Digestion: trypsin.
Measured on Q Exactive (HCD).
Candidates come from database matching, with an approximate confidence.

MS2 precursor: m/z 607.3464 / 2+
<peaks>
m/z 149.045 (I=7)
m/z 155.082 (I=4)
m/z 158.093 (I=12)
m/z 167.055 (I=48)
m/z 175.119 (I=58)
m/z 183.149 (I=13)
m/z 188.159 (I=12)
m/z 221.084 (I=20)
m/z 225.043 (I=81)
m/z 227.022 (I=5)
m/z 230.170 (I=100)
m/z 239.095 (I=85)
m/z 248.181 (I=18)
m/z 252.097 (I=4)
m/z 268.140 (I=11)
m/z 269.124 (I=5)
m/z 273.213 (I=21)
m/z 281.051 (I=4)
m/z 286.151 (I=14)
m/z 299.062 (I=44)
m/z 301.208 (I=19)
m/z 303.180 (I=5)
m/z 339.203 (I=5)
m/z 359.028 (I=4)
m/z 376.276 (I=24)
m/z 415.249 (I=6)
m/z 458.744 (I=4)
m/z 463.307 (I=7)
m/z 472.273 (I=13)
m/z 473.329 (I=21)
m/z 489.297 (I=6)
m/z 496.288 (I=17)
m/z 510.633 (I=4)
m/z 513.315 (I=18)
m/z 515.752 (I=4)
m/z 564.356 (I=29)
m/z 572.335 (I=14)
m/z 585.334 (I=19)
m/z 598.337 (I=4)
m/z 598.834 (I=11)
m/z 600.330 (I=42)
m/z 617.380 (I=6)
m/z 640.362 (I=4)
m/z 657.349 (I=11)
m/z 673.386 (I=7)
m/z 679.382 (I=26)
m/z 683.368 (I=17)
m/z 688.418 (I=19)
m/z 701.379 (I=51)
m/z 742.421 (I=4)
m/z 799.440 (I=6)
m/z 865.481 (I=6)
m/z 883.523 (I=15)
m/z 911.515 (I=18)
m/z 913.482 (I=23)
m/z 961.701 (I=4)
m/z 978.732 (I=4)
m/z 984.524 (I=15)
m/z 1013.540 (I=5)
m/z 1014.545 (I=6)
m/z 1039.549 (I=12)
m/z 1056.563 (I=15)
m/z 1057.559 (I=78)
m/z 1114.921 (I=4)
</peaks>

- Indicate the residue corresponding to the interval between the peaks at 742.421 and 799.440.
  With a residue mass of 57.021, glycine (G) matches the gap of 57.019.

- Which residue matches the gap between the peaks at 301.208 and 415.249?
  Delta = 114.041; match: asparagine (N) (residue mass 114.043).

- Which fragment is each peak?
  175.119 y_1; 303.180 y_2; 513.315 y_4; 742.421 y_6; 799.440 y_7; 913.482 y_8; 301.208 b_1; 415.249 b_2; 472.273 b_3; 600.330 b_4; 701.379 b_5; 911.515 b_7; 158.093 y_1-NH3; 286.151 y_2-NH3; 496.288 y_4-NH3; 683.368 b_5-H2O; 273.213 a_1; 572.335 a_4; 673.386 a_5; 883.523 a_7; 598.337 precursor-H2O²⁺; 598.834 precursor-NH3²⁺; 339.203 int. PIQ; 230.170 tag ion

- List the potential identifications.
  (+229.16)-ANGQTPIQR
Assignment confidence: confident

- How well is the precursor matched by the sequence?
  The mass error is +0.4 ppm, as the calculated m/z is 607.3462.